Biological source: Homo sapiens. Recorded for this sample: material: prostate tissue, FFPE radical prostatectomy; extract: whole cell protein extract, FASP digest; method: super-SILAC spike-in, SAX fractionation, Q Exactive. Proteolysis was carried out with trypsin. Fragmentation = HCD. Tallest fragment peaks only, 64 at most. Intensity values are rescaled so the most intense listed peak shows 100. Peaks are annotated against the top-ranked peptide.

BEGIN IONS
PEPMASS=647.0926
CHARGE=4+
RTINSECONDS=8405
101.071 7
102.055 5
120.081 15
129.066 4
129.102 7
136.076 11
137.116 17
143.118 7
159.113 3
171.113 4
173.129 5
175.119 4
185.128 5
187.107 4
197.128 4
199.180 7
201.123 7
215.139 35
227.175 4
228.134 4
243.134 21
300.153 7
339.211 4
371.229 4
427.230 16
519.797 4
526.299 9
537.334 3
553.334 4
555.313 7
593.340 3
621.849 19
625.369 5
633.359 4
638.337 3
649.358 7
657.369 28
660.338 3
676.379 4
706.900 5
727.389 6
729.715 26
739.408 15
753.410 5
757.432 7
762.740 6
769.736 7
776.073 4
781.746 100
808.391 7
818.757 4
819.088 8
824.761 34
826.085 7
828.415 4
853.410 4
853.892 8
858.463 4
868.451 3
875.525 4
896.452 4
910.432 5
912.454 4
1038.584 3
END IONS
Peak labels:
ion	m/z
y1+	175.119
y11++	593.340
y12++	621.849
y13++	657.369
y14++	706.900
y15++	757.432
y18+++	633.359
y19+++	676.379
y20+++	729.715
y21+++	762.740
y22+++	781.746
y23+++	824.761
b2+	243.134
b3+	300.153
a2+	215.139
int(AG)	129.066
int(VA-CO)	143.118
int(VA)	171.113
int(TV-CO)	173.129
int(TV)	201.123
int(VAG)	228.134
Q immonium	101.071
E immonium	102.055
Match: LEGVC[Carbamidomethyl]ERLDTVAGGLQGLREGLSR, confident
Modifications: carbamidomethylation on C5; Calculated mass: 2584.3391 Da; Mass error: +0.8 ppm; Matched intensity: 58%; Protein's organism: Homo sapiens; Measured neutral mass: 2584.341 Da; Stretches of unproven order: R7-D9, G14-S23